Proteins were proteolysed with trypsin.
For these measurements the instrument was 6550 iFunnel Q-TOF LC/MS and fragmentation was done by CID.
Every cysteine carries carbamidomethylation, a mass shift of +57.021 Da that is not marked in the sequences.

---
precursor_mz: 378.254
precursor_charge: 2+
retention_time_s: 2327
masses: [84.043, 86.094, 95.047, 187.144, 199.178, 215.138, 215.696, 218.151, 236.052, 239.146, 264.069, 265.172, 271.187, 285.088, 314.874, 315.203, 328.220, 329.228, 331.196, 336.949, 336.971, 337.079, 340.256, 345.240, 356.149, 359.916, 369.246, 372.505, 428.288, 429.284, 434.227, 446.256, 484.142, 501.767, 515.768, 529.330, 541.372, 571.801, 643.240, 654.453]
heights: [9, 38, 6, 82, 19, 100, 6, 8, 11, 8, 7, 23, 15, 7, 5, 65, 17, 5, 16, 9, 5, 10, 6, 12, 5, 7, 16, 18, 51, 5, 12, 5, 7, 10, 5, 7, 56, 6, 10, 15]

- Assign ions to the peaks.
  218.151 (y_2 +AK), 315.203 (y_3 +P), 428.288 (y_4 +I), 541.372 (y_5 +I), 271.187 (y_5++), 654.453 (y_6 +L), 215.138 (b_2 +TL), 328.220 (b_3 +I), 187.144 (a_2), 369.246 (prec-H2O++), 340.256 (int. LII), 86.094 (immonium L/I)

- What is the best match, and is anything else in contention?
  TLIIPAK
Posterior probability: 95%
Alternatives: nothing close

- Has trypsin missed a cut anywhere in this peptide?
  It has none.

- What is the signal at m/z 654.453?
  Ion y_6 is the peak at m/z 654.453: the last 6 residues (LIIPAK), charge 1+.